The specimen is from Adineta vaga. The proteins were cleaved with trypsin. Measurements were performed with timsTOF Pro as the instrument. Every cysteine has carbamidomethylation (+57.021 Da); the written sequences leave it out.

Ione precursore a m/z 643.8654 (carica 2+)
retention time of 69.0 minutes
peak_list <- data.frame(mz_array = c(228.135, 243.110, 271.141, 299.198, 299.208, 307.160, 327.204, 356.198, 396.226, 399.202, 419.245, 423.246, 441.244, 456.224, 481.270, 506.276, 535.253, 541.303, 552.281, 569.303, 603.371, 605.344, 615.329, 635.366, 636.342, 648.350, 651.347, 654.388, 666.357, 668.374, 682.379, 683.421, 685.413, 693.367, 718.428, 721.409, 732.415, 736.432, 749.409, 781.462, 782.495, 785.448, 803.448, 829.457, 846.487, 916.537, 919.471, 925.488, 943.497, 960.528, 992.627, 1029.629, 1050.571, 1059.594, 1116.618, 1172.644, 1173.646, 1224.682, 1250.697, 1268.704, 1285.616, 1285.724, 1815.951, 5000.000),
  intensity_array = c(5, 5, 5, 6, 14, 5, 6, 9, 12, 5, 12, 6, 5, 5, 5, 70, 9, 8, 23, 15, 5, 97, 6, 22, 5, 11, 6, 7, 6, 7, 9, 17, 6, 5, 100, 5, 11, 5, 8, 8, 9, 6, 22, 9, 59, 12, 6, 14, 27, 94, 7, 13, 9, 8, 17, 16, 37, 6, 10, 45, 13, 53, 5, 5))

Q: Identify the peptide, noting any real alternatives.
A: LGGVNQLVSLMR
Confidence: 0.99

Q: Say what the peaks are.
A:
mz,ion
228.135,b3
243.110,int(NQ)
271.141,int(GVN)
299.208,a4
327.204,b4
399.202,int(GVNQ)
419.245,y3
441.244,b5
506.276,y4
552.281,b6-NH3
569.303,b6
605.344,y5
718.428,y6
781.462,b8
829.457,y7-NH3
846.487,y7
943.497,y8-NH3
960.528,y8
1059.594,y9
1116.618,y10
1173.646,y11

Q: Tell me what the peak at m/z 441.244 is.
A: Ion: b5. m/z: 441.244. Corresponds to the first 5 residues (LGGVN), charge 1+.

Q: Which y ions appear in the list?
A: y3, y4, y5, y6, y7, y8, y9, y10 and y11.

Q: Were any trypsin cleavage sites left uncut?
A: The peptide contains none.